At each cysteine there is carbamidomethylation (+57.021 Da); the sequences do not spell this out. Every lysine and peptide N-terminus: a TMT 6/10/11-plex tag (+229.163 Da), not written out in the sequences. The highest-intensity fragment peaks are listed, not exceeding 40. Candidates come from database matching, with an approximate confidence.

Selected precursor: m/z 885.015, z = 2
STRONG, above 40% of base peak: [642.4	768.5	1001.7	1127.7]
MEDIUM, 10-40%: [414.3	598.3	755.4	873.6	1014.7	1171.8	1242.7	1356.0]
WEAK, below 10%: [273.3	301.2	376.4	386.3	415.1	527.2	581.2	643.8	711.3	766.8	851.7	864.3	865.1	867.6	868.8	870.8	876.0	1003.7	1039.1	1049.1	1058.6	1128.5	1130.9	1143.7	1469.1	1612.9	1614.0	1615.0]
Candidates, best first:
#1 ALLDIMDGLPVNIR (prob. 50%)
#2 AILDIMDGLPVNIR (prob. 50%)
Peak labels for the first candidate: 273.3 a1 | 301.2 b1 | 386.3 a2 | 414.3 b2 | 415.1 b2 13C | 527.2 b3 | 598.3 y5 | 642.4 b4 | 711.3 y6 | 755.4 b5 | 768.5 y7 | 876.0 parent-H2O^2 | 1001.7 b7 | 1014.7 y9 | 1058.6 b8 | 1127.7 y10 | 1128.5 y10 13C | 1143.7 a9 | 1171.8 b9 | 1242.7 y11 | 1356.0 y12 | 1469.1 y13

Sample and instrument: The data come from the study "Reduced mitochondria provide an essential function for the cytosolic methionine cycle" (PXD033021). Biological source: Paratrimastix pyriformis. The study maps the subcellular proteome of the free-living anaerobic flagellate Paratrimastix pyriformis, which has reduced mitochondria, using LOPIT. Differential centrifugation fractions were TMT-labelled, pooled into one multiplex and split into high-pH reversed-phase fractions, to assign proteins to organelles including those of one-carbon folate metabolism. Sample details: material: cells; tmt channels: differential centrifugation subcellular fractions (LOPIT). The digestion used trypsin. The spectra come from Orbitrap Fusion, and fragmentation was by CID. The fragment scans are low resolution (about ±0.5 m/z).